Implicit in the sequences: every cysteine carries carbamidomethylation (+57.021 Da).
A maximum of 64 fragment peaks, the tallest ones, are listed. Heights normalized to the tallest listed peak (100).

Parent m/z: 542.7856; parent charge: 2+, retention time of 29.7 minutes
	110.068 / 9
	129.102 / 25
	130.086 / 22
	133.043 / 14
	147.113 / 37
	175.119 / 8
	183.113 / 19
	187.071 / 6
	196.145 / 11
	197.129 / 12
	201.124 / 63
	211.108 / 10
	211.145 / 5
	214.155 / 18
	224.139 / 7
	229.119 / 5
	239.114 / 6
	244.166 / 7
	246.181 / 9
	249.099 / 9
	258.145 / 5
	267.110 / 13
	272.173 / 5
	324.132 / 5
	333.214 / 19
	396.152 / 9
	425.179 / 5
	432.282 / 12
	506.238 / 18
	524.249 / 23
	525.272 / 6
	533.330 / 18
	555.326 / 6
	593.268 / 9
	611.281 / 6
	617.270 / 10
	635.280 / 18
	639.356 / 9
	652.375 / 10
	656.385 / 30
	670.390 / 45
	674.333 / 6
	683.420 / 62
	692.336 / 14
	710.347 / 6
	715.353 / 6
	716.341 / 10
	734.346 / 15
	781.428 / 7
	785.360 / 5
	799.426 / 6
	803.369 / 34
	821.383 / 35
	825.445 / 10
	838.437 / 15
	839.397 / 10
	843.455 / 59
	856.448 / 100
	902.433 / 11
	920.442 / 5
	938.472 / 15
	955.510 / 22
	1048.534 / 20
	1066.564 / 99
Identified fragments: y1-H2O at 129.10; y1-NH3 at 130.09; y1 at 147.11; int. GE at 187.07; a2 at 201.12; b2-H2O at 211.11; b2 at 229.12; int. HT at 239.11; y2 at 246.18; int. EH-H2O at 249.10; a3 at 258.15; int. EH at 267.11; int. GEH at 324.13; y3 at 333.21; int. GEHT at 425.18; y4 at 432.28; y5 at 533.33; b6-H2O at 635.28; y6-H2O at 652.38; y6 at 670.39; b7-H2O at 734.35; y7-H2O at 781.43; y7 at 799.43; b8-H2O at 821.38; y8-H2O at 838.44; b8 at 839.40; y8 at 856.45; b9-H2O at 920.44; b9 at 938.47; y9 at 955.51
Suggested sequence: EVGEHTVSVK
Reliability: 99%
Next best: n/a
Mods: none | Explained intensity: 50% | Bonds covered: 9 of 9 | Protein match: Filamin (g.36524, A0A1B6GCS1) | Position in protein: 95-104

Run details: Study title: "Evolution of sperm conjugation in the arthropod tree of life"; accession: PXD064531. The sample: organism: Cuerna striata; material: spermatostyles (pooled from several males); extract: SDS-PAGE gel slice, in-gel tryptic digest; fraction: gel slice 2. Digestion of the proteins employed trypsin. Tandem mass spectra were obtained on Orbitrap Fusion Lumos.